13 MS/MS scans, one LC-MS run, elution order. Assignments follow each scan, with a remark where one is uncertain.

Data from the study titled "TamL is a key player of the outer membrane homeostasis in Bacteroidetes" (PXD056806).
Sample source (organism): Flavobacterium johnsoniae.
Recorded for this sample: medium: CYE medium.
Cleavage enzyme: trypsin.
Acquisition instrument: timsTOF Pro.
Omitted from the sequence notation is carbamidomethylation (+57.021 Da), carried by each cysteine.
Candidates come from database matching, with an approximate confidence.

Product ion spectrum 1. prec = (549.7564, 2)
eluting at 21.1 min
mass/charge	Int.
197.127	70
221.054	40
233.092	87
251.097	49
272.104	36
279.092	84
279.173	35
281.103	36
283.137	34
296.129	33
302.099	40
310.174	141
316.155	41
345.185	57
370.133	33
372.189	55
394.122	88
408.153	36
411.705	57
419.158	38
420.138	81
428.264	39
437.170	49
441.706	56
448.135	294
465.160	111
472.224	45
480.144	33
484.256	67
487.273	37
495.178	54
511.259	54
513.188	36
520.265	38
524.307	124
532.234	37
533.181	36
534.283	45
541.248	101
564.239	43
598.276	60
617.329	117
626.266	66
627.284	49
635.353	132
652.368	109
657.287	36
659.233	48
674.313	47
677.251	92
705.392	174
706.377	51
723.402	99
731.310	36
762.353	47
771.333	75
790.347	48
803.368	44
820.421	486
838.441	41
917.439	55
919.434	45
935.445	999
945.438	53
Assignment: YDDAQT(-h2o)IYK
ID confidence: 0.25
Alternative assignments: YDD(-h2o)AQTIYK (confidence 0.15); another sequence or form (confidence 0.60)
Neutral mass: 1097.498 Da
Assignments for the first candidate:
935.45	y8
820.42	y7
705.39	y6
310.17	y2
617.33	y5-NH3
465.16	b4
541.25	precursor-NH3^2
394.12	b3
279.09	b2
771.33	b7-H2O
197.13	int T(-h2o)I
917.44	y8-H2O
659.23	b6-NH3
302.10	int DDA
283.14	int AQT(-h2o)

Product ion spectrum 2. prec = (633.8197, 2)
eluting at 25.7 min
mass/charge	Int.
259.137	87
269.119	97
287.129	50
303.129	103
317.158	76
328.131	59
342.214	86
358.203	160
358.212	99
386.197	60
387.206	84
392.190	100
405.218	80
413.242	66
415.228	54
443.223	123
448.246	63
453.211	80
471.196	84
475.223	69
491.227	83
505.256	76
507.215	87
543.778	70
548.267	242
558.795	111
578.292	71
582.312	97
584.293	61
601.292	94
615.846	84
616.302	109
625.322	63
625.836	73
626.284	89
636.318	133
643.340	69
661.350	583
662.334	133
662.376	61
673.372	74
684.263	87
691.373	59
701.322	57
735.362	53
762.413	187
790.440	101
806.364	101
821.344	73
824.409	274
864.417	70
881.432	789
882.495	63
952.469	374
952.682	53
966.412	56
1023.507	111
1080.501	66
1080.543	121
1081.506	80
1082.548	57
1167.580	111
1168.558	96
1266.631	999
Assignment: VSGAAGYIADNTK
ID confidence: 0.99
Mods: none; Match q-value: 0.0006; From protein: Susd and RagB outer membrane lipoprotein (SAMN05444388_10227, A0A1M5IBB6); Neutral mass: 1265.625 Da
Assignments:
1266.63	precursor
881.43	y8
661.35	y6
952.47	y9
824.41	y7
548.27	y5
443.22	b6
1080.54	y11
1023.51	y10
864.42	y8-NH3
643.34	y6-H2O
386.20	b5
415.23	a6

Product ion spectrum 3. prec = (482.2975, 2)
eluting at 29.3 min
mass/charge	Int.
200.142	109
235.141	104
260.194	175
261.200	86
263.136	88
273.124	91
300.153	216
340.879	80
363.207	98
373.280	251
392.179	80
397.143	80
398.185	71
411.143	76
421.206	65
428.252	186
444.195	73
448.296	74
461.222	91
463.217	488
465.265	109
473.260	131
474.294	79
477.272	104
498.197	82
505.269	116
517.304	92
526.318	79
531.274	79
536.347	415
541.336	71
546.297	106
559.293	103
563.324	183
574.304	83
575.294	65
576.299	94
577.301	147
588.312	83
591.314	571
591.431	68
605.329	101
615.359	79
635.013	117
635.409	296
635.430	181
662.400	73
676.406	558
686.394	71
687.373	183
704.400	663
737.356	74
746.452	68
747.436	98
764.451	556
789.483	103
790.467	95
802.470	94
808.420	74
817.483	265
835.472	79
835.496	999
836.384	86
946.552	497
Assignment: KAEVYILK
ID confidence: 0.99
Mods: none; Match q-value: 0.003; From protein: Elongation factor Tu (tuf, A5FIJ9); Neutral mass: 962.580 Da
Assignments:
835.50	y7
704.40	b6
591.31	b5
676.41	a6
764.45	y6
463.22	int AEVY
536.35	y4
635.41	y5
817.48	b7
373.28	y3
300.15	int AEV
428.25	b4
687.37	b6-NH3
260.19	y2
505.27	int EVYI
200.14	b2
789.48	a7
747.44	y6-NH3
392.18	int EVY
686.39	b6-H2O
746.45	y6-H2O

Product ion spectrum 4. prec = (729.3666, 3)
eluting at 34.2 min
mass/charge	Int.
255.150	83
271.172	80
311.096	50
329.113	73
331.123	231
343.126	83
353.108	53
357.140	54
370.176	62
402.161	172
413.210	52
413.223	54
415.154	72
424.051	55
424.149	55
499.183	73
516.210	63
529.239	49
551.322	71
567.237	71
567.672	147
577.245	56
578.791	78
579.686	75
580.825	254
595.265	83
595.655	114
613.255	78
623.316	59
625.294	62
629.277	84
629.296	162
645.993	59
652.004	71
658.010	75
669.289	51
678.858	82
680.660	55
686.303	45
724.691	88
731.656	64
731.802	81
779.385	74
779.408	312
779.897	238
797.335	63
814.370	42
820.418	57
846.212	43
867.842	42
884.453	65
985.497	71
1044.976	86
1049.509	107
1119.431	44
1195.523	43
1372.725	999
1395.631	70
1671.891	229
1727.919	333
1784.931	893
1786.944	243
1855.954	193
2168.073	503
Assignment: TDNAGGLGQPN(deam)AASTRPYPVAK
ID confidence: 0.90
Mods: deamidation on N11; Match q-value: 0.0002; From protein: Starch-binding associating with outer membrane (SAMN05444388_11738, A0A1M5VFK1); Neutral mass: 2185.078 Da
Assignments:
1372.73	y13
1784.93	y18
1727.92	y17
779.41	y15^2
580.83	y11^2
331.12	b3
1855.95	y19
402.16	b4
629.30	b7
499.18	b6-NH3
985.50	y20^2
884.45	y18-NH3^2
516.21	b6
797.34	b9-NH3
669.29	b8-NH3
686.30	b8
814.37	b9

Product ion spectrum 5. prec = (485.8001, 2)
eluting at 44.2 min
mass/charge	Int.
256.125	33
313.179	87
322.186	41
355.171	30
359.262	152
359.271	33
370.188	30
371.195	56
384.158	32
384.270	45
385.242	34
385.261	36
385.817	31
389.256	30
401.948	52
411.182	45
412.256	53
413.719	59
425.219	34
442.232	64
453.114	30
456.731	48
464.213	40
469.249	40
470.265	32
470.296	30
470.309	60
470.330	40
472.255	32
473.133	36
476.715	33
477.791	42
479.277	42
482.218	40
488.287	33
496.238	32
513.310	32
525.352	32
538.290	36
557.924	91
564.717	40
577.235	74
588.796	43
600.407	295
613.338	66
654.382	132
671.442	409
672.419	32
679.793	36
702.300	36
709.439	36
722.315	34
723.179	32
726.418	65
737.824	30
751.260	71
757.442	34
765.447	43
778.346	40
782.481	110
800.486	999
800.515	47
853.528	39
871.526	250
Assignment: VAEAIQVLK
ID confidence: 0.99
Mods: none; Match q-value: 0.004; From protein: Fused isobutyryl-CoA mutase (icmF, A0A1J7CIH4); Neutral mass: 969.586 Da
Assignments:
800.49	y7
671.44	y6
600.41	y5
871.53	y8
359.26	y3
782.48	y7-H2O
442.23	int EAIQ
371.20	b4
412.26	int AIQV
853.53	y8-H2O
470.30	y4-NH3

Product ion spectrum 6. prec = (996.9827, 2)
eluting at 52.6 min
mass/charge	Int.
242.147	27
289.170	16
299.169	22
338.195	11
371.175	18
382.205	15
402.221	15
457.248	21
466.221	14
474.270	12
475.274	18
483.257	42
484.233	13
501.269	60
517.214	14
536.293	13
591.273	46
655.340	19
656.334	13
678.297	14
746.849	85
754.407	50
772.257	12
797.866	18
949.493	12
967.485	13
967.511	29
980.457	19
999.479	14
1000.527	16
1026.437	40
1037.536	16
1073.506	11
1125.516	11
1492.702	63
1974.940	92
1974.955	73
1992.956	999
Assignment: LQGTTPGVNVSFNSGNMNR
ID confidence: 0.99
Mods: none; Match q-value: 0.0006; From protein: TonB-linked outer membrane protein, SusC/RagA family (SAMN05444388_102376, A0A1M5J463); Neutral mass: 1991.951 Da
Assignments:
1992.96	precursor
746.85	y14^2
1492.70	y14
501.27	b5
754.41	b8
591.27	y5
483.26	b5-H2O
1026.44	y9
967.51	b10
242.15	b2
299.17	b3
655.34	b7
1037.54	b11-NH3
382.21	b4-H2O
517.21	y4-NH3
678.30	y6
484.23	b5-NH3
949.49	b10-H2O
1125.52	y10

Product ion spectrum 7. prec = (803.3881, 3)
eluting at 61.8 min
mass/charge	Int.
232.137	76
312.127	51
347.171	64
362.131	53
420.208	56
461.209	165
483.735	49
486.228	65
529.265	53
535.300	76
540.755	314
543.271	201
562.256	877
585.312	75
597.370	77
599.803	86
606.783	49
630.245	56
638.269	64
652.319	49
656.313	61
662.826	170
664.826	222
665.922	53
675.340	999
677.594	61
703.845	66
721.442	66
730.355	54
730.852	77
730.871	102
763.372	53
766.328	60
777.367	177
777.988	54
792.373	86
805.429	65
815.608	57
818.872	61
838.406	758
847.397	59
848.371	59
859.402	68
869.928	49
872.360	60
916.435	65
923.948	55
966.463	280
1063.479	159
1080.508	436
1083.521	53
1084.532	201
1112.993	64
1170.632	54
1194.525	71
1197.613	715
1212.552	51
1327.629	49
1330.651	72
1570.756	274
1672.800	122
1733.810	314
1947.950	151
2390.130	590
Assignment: IVLRDENDELMNQYLTNN(deam)GR
ID confidence: 0.95
Mods: deamidation on N18; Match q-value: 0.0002; From protein: Thiol-disulfide isomerase or thioredoxin (SAMN05444388_11195, A0A1M5TEG4); Neutral mass: 2407.142 Da
Assignments:
675.34	y6
562.26	y5
838.41	y7
1197.61	b10
1080.51	y9
540.76	y9^2
1733.81	b14
966.46	y8
1570.76	b13
664.83	b11^2
1084.53	b9
777.37	b13-NH3^2
662.83	y11^2
461.21	y4
1063.48	y9-NH3
1947.95	b16
597.37	b5
232.14	y2
1194.53	y10-NH3
347.17	y3
656.31	b11-NH3^2
923.95	b15^2
483.74	y8^2

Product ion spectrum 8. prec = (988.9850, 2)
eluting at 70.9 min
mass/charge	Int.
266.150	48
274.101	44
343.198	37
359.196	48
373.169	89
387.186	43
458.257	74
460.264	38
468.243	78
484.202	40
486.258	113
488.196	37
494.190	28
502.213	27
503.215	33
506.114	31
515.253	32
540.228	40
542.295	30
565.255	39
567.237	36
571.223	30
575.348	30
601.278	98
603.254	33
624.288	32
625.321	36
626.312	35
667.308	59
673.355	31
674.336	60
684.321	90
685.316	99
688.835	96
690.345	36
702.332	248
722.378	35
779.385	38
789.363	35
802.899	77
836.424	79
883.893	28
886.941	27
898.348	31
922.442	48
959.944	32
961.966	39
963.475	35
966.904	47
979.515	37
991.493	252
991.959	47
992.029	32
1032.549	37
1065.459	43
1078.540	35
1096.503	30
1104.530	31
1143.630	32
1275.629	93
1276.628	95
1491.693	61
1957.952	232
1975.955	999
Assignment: VSADIN(deam)TPLNDDNTALFR
ID confidence: 0.75
Alternative assignments: another sequence or form (confidence 0.25)
Neutral mass: 1975.955 Da
Assignments:
702.33	b7
486.26	b5
685.32	b7-NH3
601.28	b6
688.84	y12^2
1276.63	y11 13C
1275.63	y11
684.32	b7-H2O
373.17	b4
836.42	y7
468.24	b5-H2O
802.90	y14^2
458.26	a5
1491.69	y13
674.34	a7
274.10	int SAD
387.19	int SADI
886.94	y16-H2O^2

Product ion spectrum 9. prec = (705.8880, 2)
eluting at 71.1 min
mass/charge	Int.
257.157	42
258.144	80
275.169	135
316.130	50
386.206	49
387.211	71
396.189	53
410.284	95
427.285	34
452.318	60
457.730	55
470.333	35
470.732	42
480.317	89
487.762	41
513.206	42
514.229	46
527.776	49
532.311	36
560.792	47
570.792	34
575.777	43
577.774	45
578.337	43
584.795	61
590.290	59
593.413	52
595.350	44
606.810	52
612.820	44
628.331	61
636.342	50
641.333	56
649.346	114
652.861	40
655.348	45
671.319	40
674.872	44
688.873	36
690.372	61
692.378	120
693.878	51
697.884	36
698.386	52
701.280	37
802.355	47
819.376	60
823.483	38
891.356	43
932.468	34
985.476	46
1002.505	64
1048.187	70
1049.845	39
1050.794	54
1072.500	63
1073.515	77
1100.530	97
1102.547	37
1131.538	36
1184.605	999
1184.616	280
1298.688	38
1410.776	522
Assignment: LLLS(-h2o)AINNWEQK
ID confidence: 0.85
Alternative assignments: another sequence or form (confidence 0.15)
Mods: dehydration on S4; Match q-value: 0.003; From protein: Large ribosomal subunit protein uL22 (rplV, A5FMZ5); Neutral mass: 1409.761 Da
Assignments:
1184.61	y10
1410.78	precursor
275.17	y2
649.35	y11^2
480.32	b5
258.14	y2-NH3
1002.51	y8
590.29	y4
457.73	y7-NH3^2
593.41	b6
386.21	y3-H2O
985.48	y8-NH3

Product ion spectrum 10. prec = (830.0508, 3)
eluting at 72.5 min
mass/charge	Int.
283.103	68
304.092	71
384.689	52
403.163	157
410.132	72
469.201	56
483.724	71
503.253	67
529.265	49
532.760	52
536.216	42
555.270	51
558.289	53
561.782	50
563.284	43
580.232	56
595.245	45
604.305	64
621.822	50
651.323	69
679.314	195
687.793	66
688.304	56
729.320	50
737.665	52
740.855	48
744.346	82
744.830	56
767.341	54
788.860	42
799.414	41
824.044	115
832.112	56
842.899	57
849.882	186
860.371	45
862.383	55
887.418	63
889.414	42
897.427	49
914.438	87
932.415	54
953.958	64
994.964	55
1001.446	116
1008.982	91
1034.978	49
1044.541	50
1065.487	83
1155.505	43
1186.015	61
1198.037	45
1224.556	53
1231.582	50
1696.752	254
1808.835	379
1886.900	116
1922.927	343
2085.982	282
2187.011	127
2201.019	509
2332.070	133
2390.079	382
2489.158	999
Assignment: VGMDYLINDHN(deam)TLSFYTNQNK
ID confidence: 0.55
Alternative assignments: VGMDYLIN(deam)DHNTLSFYTNQNK (confidence 0.40)
From protein: Outer membrane receptor for ferrienterochelin and colicins (SAMN05444388_103236, A0A1M5KW87); Neutral mass: 2487.131 Da
Assignments for the first candidate:
2201.02	y18
1922.93	y16
2085.98	y17
1696.75	y14
679.31	b6
403.16	b4
2332.07	y19
824.04	precursor-H2O^3
914.44	y7
744.35	b13^2
503.25	y4
687.79	b12^2
604.31	y5
1034.98	y17-NH3^2
889.41	b8-NH3

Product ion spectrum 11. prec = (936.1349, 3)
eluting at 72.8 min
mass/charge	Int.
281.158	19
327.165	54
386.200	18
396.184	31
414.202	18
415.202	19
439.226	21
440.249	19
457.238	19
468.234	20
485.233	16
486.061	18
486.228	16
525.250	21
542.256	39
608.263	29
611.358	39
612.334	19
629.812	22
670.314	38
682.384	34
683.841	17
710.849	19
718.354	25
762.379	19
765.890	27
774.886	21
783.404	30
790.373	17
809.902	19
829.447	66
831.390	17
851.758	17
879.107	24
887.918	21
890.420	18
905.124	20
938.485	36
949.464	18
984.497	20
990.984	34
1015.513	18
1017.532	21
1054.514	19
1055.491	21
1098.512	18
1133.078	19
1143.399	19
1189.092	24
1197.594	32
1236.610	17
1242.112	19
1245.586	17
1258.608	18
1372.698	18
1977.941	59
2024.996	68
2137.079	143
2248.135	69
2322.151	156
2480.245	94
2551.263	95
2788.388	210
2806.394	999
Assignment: GPTASAGQLGATHSQALENWFANT(-h2o)PGLK
ID confidence: 0.80
Alternative assignments: another sequence or form (confidence 0.20)
Neutral mass: 2805.383 Da
Assignments:
2806.39	precursor
2322.15	y22
2137.08	y20
2551.26	y25
2480.25	y24
2248.14	y21-NH3
829.45	y8
1977.94	b20
327.17	b4
542.26	b7
611.36	y6
670.31	b8
682.38	y7
396.18	b5-H2O
783.40	b9
765.89	b17-H2O^2
718.35	b16^2
629.81	y11^2
887.92	b19-NH3^2
774.89	b17^2
457.24	a6
1054.51	b21-NH3^2
1133.08	y21^2
386.20	a5
1258.61	y11
414.20	b5
1098.51	b22^2
1236.61	b14
1245.59	b25^2
485.23	b6

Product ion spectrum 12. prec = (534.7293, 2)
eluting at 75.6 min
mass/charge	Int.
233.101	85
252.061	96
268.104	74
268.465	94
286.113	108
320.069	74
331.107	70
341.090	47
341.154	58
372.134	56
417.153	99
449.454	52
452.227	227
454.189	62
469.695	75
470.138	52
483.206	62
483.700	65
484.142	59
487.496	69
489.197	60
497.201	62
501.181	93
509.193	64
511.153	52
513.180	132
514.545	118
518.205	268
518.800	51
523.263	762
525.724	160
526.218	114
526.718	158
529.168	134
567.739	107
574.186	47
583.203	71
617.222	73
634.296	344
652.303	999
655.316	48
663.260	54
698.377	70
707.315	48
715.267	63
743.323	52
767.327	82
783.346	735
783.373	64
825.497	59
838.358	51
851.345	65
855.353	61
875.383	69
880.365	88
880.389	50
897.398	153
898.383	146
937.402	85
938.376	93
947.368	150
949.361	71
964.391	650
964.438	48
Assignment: NGNMEANYR
ID confidence: 0.99
Mods: none; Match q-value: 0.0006; Neutral mass: 1067.444 Da
Assignments:
652.30	y5
523.26	y4
783.35	y6
634.30	y5-H2O
452.23	y3
525.72	precursor-H2O^2
897.40	y7
529.17	b5-NH3
526.22	precursor-NH3^2
286.11	b3
417.15	b4
880.37	y7-NH3
937.40	y8-NH3
268.10	b3-H2O

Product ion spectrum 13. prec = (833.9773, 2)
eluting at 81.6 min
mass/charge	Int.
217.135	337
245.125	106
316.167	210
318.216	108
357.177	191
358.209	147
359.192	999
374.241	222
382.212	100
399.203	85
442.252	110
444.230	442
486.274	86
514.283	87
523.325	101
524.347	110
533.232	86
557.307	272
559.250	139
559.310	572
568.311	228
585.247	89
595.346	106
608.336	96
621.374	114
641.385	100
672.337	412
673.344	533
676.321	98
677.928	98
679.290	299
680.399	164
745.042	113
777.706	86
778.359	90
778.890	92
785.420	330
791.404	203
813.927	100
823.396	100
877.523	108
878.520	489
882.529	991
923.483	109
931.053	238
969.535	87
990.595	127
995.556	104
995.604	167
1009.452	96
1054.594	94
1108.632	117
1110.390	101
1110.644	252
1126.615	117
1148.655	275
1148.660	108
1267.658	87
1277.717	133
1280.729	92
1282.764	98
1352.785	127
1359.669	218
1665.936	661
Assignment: IMAAGLDIPLLSIPKN(deam)
ID confidence: 0.98
Mods: deamidation on N16; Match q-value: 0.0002; Neutral mass: 1665.940 Da
Assignments:
359.19	y3
882.53	y8
559.31	y5
444.23	b5
672.34	b7
217.14	a2
785.42	b8
557.31	b6
1110.64	y10
316.17	b3
357.18	int AGLD
995.60	y9
1108.63	b11
995.56	b10
1280.73	y12